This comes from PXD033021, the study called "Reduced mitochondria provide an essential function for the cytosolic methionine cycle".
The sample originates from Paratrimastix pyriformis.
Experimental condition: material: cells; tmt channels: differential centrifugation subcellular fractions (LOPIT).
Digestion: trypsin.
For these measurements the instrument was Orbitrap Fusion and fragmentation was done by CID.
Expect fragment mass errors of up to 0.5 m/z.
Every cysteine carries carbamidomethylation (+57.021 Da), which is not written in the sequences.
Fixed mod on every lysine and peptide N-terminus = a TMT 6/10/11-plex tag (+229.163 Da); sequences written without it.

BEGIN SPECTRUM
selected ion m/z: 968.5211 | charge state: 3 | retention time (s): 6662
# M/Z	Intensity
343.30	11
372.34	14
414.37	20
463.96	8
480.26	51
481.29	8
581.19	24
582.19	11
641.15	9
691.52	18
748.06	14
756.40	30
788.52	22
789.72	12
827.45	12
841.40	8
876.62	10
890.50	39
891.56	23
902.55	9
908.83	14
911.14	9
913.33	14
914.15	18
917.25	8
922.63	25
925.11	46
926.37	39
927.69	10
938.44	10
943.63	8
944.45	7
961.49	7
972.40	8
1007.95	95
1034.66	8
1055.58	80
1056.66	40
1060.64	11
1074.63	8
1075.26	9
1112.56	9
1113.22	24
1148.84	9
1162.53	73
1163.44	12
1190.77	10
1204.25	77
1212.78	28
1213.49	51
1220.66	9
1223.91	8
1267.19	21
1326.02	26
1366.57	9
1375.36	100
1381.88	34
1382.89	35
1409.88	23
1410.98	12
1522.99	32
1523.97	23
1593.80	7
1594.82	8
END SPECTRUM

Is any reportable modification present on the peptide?
No, there is none to report.

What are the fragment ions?
- y(4), 480.26
- y(5) +T, 581.19
- y(8) +PLV, 890.50
- y(9) +A, 961.49
- y(10) +V, 1060.64
- y(13) +PSH, 1381.88
- y(13)++, 691.52
- y(14)++ +L, 748.06
- y(16)++ +GE, 841.40
- y(17)++ +A, 876.62
- y(18)++ +P, 925.11
- y(21)++ +AVE, 1074.63
- b(2) +AA, 372.34
- b(6), 756.40
- b(7) +A, 827.45
- b(7)++, 414.37
- b(8) +V, 926.37
- b(8)++, 463.96
- b(9) +E, 1055.58
- b(13), 1409.88
- b(14) +L, 1522.99
- b(17)++ +PSH, 922.63
- b(18)++ +V, 972.40
- b(19)++ +A, 1007.95
- b(21)++ +PL, 1112.56
- b(22)++ +V, 1162.53
- b(23)++ +T, 1212.78
- y(9)-H2O, 943.63
- b(5) or b(12)++, 641.15
- y(5) M+1, 582.19
- y(8) M+1, 891.56
- b(9) M+1, 1056.66
- y(13) M+1, 1382.89
- b(13) M+1, 1410.98
- b(14) M+1, 1523.97

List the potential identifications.
AAPATDAVEPAGELPSHVAPLVTPQVH
P(correct): 99%
Other possibilities: none found

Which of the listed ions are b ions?
b2, b6, b7, b8, b9, b13, b14, b17, b18, b19, b21, b22 and b23.

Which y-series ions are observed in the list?
y4, y5, y8, y9, y10, y13, y14, y16, y17, y18 and y21.

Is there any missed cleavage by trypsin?
It has none.

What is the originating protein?
leucine--tRNA ligase (PAPYR_1880, A0ABQ8URH5), residues 1110 to 1136.